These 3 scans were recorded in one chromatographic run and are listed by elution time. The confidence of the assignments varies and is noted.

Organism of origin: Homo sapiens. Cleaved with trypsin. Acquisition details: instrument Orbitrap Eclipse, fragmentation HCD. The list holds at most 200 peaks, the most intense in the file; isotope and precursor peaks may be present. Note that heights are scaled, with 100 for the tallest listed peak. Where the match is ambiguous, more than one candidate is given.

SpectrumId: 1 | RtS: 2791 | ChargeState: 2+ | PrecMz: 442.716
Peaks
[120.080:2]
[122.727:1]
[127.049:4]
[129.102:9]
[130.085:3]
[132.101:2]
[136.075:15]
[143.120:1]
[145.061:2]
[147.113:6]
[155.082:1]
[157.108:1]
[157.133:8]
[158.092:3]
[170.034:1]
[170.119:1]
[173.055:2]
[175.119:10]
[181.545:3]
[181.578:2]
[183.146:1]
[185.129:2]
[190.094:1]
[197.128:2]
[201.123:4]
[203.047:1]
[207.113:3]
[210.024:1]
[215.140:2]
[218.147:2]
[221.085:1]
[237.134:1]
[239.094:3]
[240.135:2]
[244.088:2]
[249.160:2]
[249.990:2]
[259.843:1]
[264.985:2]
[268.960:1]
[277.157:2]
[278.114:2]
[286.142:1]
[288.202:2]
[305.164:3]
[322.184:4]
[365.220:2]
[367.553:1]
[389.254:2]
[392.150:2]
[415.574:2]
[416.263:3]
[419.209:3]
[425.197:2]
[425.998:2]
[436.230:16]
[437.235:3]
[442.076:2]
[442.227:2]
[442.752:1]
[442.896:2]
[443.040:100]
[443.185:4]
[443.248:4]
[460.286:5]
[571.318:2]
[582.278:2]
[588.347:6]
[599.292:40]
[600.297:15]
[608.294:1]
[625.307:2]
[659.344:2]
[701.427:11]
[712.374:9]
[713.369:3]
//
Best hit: GDIYNFR (prob. 0.98)
Backbone bonds with an ion: 5 of 6; Organism: Homo sapiens
Ion assignments: 599.292 [y4]; 436.230 [y3]; 136.075 [Imm-Y]; 600.297 [y4 iso1]; 175.119 [y1]; 712.374 [y5]; 322.184 [y2]; 437.235 [y3 iso1]; 419.209 [y3-NH3]; 305.164 [y2-NH3]; 158.092 [y1-NH3]; 120.080 [Imm-F]; 145.061 [a2]; 173.055 [b2]; 278.114 [int. YN]; 582.278 [y4-NH3]; 157.108 [y1-H2O]; 286.142 [b3]

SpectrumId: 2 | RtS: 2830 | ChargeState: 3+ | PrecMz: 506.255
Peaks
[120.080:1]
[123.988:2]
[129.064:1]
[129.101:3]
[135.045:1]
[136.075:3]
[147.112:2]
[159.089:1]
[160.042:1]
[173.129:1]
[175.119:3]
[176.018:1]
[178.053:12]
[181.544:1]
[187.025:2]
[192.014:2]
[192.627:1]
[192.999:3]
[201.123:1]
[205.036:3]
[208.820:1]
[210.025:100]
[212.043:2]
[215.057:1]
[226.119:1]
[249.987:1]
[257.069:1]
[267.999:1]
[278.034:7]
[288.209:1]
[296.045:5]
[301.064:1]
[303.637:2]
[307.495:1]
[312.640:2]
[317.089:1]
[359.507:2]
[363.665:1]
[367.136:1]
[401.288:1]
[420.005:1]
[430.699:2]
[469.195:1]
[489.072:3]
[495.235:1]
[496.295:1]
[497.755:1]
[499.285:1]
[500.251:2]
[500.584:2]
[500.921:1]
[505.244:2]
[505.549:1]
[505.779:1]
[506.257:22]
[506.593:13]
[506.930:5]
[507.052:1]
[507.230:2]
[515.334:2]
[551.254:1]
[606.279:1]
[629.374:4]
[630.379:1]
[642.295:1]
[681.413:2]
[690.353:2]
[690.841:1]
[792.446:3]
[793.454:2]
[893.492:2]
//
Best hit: HGGDKETYNNIIR (prob. 0.98)
Backbone bonds with an ion: 9 of 12; Organism: Homo sapiens
Ion assignments: 506.257 [precursor³⁺]; 506.593 [precursor³⁺ iso1]; 506.930 [precursor³⁺ iso2]; 629.374 [y5]; 136.075 [Imm-Y]; 792.446 [y6]; 175.119 [y1]; 500.584 [precursor-NH3³⁺]; 690.353 [y12²⁺]; 515.334 [y4]; 893.492 [y7]; 303.637 [b6-H2O²⁺]; 793.454 [y6 iso1]; 500.251 [precursor-H2O³⁺]; 312.640 [b6²⁺]; 500.921 [precursor-NH3³⁺ iso1]; 630.379 [y5 iso1]; 401.288 [y3]; 367.136 [b4]; 606.279 [b11-H2O²⁺]; 495.235 [b5]

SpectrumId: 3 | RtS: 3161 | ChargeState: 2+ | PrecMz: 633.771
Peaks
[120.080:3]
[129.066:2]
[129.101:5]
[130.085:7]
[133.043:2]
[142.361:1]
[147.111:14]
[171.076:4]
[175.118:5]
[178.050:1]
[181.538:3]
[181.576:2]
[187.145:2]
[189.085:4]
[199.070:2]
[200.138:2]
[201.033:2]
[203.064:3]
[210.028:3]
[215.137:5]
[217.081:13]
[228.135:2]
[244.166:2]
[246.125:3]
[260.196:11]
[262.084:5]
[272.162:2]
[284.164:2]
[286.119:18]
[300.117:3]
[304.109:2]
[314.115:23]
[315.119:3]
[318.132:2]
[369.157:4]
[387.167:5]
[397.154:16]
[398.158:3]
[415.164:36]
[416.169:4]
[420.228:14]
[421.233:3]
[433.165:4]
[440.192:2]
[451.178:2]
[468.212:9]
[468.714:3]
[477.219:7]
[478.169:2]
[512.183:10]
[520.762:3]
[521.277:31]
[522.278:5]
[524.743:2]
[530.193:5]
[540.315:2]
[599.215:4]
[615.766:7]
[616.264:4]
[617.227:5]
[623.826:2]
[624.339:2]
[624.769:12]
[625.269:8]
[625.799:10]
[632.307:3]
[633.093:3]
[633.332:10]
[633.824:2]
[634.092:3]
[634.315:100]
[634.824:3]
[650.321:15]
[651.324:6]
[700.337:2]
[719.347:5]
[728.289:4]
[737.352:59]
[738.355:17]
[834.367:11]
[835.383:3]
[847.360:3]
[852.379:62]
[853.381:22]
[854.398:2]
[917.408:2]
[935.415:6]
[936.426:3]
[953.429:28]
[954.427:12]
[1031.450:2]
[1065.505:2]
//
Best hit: C[+39.9949]GLTDSETC[+57.0215]LK (prob. 0.75)
Ion assignments: 852.379 [y7]; 737.352 [y6]; 415.164 [b4]; 521.277 [y4]; 953.429 [y8]; 314.115 [b3]; 853.381 [y7 iso1]; 286.119 [a3]; 738.355 [y6 iso1]; 397.154 [b4-H2O]; 650.321 [y5]; 420.228 [y3]; 147.111 [y1]; 217.081 [int. TD]; 624.769 [precursor-H2O²⁺]; 954.427 [y8 iso1]; 260.196 [y2]; 834.367 [y7-H2O]; 512.183 [b5-H2O]; 468.212 [y8-H2O²⁺]; 625.269 [precursor-H2O²⁺ iso1]; 130.085 [y1-NH3]; 477.219 [y8²⁺]; 935.415 [y8-H2O]; 651.324 [y5 iso1]; 522.278 [y4 iso1]; 719.347 [y6-H2O]; 215.137 [int. LT]; 262.084 [int. TC[+57.0215]]; 617.227 [b6]; 530.193 [b5]; 129.101 [y1-H2O]; 189.085 [int. TD-CO]; 416.169 [b4 iso1]; 599.215 [b6-H2O]; 315.119 [b3 iso1]; 936.426 [y8-H2O iso1]; 468.714 [y8-H2O²⁺ iso1]; 398.158 [b4-H2O iso1]; 421.233 [y3 iso1]; 199.070 [int. TD-H2O]; 133.043 [Imm-C(cam)]; 318.132 [int. SET]; 187.145 [int. LT-CO]; 201.033 [b2]; 272.162 [int. GLT]